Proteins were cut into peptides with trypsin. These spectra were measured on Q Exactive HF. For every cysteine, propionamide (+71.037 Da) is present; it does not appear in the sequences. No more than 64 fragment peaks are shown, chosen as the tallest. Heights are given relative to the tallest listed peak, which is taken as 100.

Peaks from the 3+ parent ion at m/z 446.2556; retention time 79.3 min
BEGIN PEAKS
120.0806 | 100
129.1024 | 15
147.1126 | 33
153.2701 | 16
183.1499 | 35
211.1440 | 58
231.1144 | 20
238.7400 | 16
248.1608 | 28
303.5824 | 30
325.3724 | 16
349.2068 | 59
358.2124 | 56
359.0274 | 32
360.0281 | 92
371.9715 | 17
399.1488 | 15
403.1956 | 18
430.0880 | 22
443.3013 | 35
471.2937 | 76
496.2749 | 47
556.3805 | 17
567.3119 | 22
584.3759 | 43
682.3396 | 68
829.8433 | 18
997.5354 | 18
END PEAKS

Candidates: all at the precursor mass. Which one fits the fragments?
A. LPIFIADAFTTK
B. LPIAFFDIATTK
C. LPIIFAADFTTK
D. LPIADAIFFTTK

Candidate A. The number of matched b and y ions is 9 for A, 4 for B, 7 for C and 5 for D.

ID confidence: confident
Explained peaks:
  120.0806 immonium F
  471.2937 b4
  682.3396 y6
  349.2068 y3
  211.1440 b2
  358.2124 PIF internal
  496.2749 y4
  584.3759 b5
  183.1499 a2
  443.3013 a4
  147.1126 y1
  248.1608 y2
  567.3119 y5
  556.3805 a5
  129.1024 y1-H2O